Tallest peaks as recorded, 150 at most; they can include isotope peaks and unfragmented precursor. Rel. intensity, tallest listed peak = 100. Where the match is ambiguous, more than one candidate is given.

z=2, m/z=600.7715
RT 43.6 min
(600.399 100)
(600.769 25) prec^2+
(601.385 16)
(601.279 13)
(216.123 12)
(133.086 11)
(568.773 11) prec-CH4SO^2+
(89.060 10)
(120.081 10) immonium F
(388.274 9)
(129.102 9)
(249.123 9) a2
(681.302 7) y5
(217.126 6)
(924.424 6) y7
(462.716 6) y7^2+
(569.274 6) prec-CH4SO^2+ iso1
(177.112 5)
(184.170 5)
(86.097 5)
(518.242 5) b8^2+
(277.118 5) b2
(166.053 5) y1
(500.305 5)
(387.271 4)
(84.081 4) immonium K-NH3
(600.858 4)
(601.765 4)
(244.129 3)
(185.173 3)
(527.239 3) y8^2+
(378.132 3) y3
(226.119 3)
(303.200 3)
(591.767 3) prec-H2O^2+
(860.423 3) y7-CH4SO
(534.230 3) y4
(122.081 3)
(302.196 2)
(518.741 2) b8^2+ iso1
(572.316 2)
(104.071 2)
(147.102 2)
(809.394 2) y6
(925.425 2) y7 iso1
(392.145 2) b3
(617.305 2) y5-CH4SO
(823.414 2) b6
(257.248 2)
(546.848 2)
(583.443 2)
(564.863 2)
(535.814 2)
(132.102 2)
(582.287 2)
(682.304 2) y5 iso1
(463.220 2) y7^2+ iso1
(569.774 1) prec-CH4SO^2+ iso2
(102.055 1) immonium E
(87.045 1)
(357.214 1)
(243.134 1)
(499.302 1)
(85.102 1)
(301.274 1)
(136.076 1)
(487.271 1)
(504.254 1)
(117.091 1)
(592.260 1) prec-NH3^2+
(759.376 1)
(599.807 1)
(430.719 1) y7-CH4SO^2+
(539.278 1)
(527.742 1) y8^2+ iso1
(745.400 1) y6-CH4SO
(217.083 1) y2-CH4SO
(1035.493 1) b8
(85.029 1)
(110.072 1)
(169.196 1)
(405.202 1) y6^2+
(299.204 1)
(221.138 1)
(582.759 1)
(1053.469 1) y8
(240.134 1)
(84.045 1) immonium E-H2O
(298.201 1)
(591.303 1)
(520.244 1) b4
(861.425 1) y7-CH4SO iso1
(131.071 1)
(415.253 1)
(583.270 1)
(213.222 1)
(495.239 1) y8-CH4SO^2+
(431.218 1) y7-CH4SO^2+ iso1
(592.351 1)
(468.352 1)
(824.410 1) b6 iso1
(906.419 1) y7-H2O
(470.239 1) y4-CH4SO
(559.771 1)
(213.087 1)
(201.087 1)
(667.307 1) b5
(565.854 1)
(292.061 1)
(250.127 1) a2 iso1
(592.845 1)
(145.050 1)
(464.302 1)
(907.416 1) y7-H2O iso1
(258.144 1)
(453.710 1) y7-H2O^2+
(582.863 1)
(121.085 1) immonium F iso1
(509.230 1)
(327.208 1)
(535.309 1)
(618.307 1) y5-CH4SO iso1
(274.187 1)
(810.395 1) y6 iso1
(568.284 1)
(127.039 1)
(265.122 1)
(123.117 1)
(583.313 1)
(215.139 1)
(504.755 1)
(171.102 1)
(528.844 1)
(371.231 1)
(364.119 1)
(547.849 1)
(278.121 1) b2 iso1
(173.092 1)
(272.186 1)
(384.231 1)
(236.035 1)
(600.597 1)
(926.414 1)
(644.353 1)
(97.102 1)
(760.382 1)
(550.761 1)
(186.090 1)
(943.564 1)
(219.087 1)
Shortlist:
* FEDKFRPDM(+15.99)	0.99
PTMs: oxidation on M9; Molecular formula: C53H77N13O17S; Precursor mass error: +0.3 ppm; Explained intensity: 33%; Bond coverage: 7 of 8; Source protein: Proteasome subunit beta type-7 (PSMB7, Q99436); Taxon: Homo sapiens; Observed mass: 1199.528 Da; Stretches of unproven order: P7-D8

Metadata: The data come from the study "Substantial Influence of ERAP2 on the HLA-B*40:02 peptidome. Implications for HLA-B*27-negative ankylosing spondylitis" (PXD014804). The biological source of the sample is Homo sapiens. Sample conditions: strain: HMy2.C1R transfected with HLA-B*40:02; material: B lymphoblastoid cells; extract: HLA class I-bound peptides (W6/32 immunoaffinity, acid elution). The spectra come from peptides that were not subjected to protease digestion. Instrument = Q Exactive; fragmentation = HCD.